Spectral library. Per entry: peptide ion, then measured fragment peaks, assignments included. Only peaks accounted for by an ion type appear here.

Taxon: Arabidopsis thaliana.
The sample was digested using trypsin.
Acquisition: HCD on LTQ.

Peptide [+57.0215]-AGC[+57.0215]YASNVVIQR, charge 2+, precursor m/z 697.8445
133.042 47 C(cam) immonium
136.075 20 Y immonium
158.091 25 a(2)
175.118 30 y(1)
186.086 49 b(2)
218.059 8 internal GC[+57.0215]
286.149 5 y(2)-NH3
296.106 22 internal C[+57.0215]Y-CO
301.148 5 internal SNV
303.177 20 y(2)
318.123 12 a(3)
324.099 10 internal C[+57.0215]Y
346.116 55 b(3)
395.138 9 internal C[+57.0215]YA
399.233 5 y(3)-NH3
416.259 33 y(3)
509.179 13 b(4)
515.329 32 y(4)
614.394 14 y(5)
728.438 28 y(6)
815.470 100 y(7)
869.482 5 y(8)-NH3
880.354 12 b(8)
886.506 93 y(8)
1032.533 4 y(9)-NH3
1049.568 79 y(9)
1209.604 33 y(10)
1266.627 20 y(11)
Match confidence: probable

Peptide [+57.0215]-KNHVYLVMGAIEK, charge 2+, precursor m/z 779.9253
129.102 80 y(1)-H2O
130.086 38 y(1)-NH3
136.075 66 Y immonium
147.112 77 y(1)
186.123 74 b(1)
209.140 12 internal HV-CO
237.134 24 internal HV
242.149 11 internal GAI
252.109 28 internal NH
258.144 65 y(2)-H2O
276.155 56 y(2)
283.140 18 b(2)-NH3
300.165 41 b(2)
351.175 27 internal NHV
389.238 28 y(3)
409.230 15 a(3)
420.196 17 b(3)-NH3
437.223 30 b(3)
508.299 18 a(4)
517.296 42 y(5)
519.266 20 b(4)-NH3
536.291 37 b(4)
550.288 21 b(9)(2+)
585.809 22 b(10)(2+)
630.343 23 y(11)(2+)
648.338 46 y(6)
687.365 15 y(12)(2+)
699.362 15 b(5)
747.409 29 y(7)
770.911 15 p-H2O(2+)
771.418 40 p-NH3(2+)
812.443 19 b(6)
860.490 32 y(8)
911.519 22 b(7)
1023.550 100 y(9)
1042.543 14 b(8)
1122.622 51 y(10)
1170.609 48 b(10)
1259.681 44 y(11)
1283.687 16 b(11)
1373.718 22 y(12)
1412.723 12 b(12)
Match confidence: probable